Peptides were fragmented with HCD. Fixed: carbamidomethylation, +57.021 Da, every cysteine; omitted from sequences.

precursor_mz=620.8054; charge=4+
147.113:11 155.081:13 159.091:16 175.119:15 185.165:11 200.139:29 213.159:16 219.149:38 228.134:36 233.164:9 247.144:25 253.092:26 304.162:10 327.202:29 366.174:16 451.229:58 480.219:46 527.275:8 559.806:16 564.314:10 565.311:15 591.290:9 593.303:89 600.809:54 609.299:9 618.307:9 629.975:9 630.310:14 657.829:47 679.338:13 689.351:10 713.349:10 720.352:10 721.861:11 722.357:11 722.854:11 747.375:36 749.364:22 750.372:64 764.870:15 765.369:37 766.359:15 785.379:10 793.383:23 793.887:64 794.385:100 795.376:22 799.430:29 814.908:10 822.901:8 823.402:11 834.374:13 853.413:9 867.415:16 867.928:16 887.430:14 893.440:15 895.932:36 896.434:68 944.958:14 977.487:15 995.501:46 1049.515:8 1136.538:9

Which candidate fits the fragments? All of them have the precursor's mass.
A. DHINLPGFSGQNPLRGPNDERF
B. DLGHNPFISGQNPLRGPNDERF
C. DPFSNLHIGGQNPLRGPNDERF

Best fit: A
How many b and y ions does each candidate match? 16 for A, 8 for B and 7 for C.

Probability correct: 0.99
Assignments: 155.081 int PG | 200.139 int IN-CO | 228.134 int IN | 253.092 b2+ | 366.174 b3+ | 451.229 y3+ | 480.219 b4+ | 565.311 a5+ | 593.303 b5+ | 600.809 y10++ | 629.975 y17+++ | 630.310 y17+++ iso1 | 657.829 y11++ | 713.349 y12-NH3++ | 720.352 b20+++ | 721.861 y12++ | 722.357 y12++ iso1 | 722.854 y12++ iso2 | 747.375 b7+ | 750.372 y13++ | 785.379 y14-NH3++ | 793.887 y14++ | 794.385 y14++ iso1 | 814.908 b15-H2O++ | 834.374 y7+ | 867.415 y15++ | 895.932 y16++ | 896.434 y16++ iso1 | 1049.515 y19-NH3++